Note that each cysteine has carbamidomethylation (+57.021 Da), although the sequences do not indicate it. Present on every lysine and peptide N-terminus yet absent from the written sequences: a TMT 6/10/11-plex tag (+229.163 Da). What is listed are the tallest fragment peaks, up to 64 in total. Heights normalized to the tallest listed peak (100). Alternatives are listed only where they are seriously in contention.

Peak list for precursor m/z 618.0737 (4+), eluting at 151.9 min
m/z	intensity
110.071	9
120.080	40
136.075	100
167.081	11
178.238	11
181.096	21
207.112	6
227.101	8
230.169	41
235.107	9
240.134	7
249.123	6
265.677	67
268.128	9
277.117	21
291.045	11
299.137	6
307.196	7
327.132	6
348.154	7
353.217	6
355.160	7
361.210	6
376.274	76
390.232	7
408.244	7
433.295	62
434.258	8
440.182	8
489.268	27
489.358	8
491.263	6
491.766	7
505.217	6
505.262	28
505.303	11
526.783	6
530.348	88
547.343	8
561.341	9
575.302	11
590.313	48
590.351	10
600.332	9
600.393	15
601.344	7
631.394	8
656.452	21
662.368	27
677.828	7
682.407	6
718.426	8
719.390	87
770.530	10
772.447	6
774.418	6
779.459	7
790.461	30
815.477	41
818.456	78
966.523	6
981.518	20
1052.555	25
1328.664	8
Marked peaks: immonium F 120.080, immonium Y 136.075, internal YA-CO 207.112, whole tag 230.169, internal YA 235.107, internal FE-CO 249.123, y3²⁺ 265.677, internal FE 277.117, internal YY-CO 299.137, y4-H2O²⁺ 307.196, internal YY 327.132, internal AFE 348.154, y1 376.274, y6²⁺ 408.244, y2 433.295, b2 434.258, internal FEY 440.182, y3 530.348, b3 547.343, y4 631.394, b4 662.368, y5 718.426, b5 719.390, a6 790.461, y6 815.477, b6 818.456, b7 981.518, b8 1052.555, b10 1328.664
Proposed sequence: GFLDGVYAFEYYPSTPGK
Estimated confidence: firm, 99%
Theoretical neutral mass: 2468.2670 Da
Precursor mass error: -0.5 ppm
Matched intensity: 70%
Backbone bonds with an ion: 14 of 17
Protein: Calponin-homology (CH) domain-containing protein (FLNB, A0ABI7YC43)
Taxon: Felis catus
Measured neutral mass: 2468.266 Da
Stretches of unproven order: G1-F2, F9-E10

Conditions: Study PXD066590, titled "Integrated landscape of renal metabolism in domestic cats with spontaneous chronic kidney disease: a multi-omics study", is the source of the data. Biological source: Felis catus. The sample: material: kidney cortex. The enzyme used for digestion was trypsin. Mass spectrometer: Orbitrap Fusion Lumos.